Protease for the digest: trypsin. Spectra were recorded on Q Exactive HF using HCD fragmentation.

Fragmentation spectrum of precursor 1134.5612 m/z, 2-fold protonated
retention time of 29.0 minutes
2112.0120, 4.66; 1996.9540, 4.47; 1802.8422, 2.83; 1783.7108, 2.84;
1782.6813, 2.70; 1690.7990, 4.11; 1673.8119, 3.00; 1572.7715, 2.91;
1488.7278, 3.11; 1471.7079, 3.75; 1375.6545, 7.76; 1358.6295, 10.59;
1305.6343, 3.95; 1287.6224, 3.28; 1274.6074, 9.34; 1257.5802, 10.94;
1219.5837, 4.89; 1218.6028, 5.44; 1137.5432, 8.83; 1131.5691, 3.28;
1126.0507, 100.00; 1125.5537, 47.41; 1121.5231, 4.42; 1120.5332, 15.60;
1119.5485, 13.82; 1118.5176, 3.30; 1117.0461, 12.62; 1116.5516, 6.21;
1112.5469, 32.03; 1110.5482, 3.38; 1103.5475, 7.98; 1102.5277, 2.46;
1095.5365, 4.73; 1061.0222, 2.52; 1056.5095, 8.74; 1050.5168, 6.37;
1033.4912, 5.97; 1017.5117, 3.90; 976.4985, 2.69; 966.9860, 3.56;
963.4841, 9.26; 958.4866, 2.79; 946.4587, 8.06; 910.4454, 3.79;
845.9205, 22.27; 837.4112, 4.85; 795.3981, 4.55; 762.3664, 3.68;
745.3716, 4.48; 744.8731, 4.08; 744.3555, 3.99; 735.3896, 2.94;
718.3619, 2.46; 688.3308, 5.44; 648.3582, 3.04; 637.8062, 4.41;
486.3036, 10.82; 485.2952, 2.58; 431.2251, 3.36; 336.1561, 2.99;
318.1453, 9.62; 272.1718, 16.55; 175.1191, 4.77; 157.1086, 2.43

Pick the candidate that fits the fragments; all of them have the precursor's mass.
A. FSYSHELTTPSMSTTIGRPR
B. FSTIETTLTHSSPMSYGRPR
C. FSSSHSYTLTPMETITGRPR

Choice B (FSTIETTLTHSSPMSYGRPR). The number of matched b and y ions is 6 for A, 25 for B and 6 for C.

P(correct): 99%
What each peak is: 157.1086 is y1-H2O, 175.1191 is y1, 272.1718 is y2, 318.1453 is b3-H2O, 336.1561 is b3, 431.2251 is b4-H2O, 485.2952 is y4, 637.8062 is y11 2+, 648.3582 is y5, 688.3308 is y12 2+, 718.3619 is y6-NH3, 735.3896 is y6, 744.8731 is y13 2+, 745.3716 is y13 2+ 13C, 762.3664 is b7-H2O, 795.3981 is y14 2+, 837.4112 is y15-NH3 2+, 845.9205 is y15 2+, 910.4454 is y16 2+, 946.4587 is y8-NH3, 963.4841 is y8, 966.9860 is y17 2+, 976.4985 is b9-H2O, 1017.5117 is y18 2+, 1033.4912 is y9-NH3, 1050.5168 is y9, 1061.0222 is y19 2+, 1125.5537 is precursor-H2O 2+, 1126.0507 is precursor-NH3 2+, 1131.5691 is b10, 1137.5432 is y10, 1218.6028 is b11, 1257.5802 is y11-NH3, 1274.6074 is y11, 1287.6224 is b12-H2O, 1305.6343 is b12, 1358.6295 is y12-NH3, 1375.6545 is y12, 1471.7079 is y13-NH3, 1488.7278 is y13, 1572.7715 is y14-NH3, 1673.8119 is y15-NH3, 1802.8422 is y16-NH3, 1996.9540 is b18